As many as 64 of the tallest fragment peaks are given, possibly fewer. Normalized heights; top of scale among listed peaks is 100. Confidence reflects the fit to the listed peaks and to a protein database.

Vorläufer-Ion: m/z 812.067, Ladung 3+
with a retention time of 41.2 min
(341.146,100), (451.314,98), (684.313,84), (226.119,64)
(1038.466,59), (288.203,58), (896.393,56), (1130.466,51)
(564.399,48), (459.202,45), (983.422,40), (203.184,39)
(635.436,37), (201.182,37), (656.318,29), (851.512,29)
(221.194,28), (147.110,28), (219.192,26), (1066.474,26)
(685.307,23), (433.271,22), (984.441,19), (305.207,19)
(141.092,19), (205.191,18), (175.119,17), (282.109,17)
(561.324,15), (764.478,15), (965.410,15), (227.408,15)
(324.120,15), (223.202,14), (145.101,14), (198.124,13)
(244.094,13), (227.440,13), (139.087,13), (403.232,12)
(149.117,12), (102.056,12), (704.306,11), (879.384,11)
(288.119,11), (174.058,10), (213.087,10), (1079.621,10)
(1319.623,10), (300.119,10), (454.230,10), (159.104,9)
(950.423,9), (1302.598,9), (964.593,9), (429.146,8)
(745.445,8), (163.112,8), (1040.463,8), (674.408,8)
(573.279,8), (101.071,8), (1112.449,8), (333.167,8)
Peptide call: [Acetyl]-MERPQPDSM[Oxidation]PQDLSEALK[iTRAQ8plex]
Confidence: confident, 99%
Also possible: none
Mods: acetylation on the N-terminus, oxidation on M9 and an iTRAQ 8-plex tag on K18
Elemental formula: C95[13C]7H168N27[15N]O36S2
Intensity explained: 49%
Bonds covered: 13 of 17
Stretches of unproven order: E2-R3, P4-Q5, P6-D7, P10-Q11
Identified fragments:
  101.071 Imm-Q
  102.056 Imm-E
  174.058 b1
  282.109 int(PDS-H2O)
  288.119 int(SEA)
  300.119 int(PDS)
  341.146 int(QPD)
  451.314 y1
  454.230 int(PQDL)
  459.202 b3
  564.399 y2
  635.436 y3
  656.318 a5
  684.313 b5
  764.478 y4
  851.512 y5
  896.393 b7
  964.593 y6
  965.410 b8-H2O
  983.422 b8
  1079.621 y7
  1112.449 b9-H2O
  1130.466 b9

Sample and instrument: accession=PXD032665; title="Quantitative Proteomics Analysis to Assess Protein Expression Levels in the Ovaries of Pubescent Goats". The specimen is from Capra hircus. The sample: strain: Anhui white goat; material: ovary; itraq mix: prepubertal and pubertal ovaries. Enzyme: trypsin. The peptides were measured on Q Exactive HF.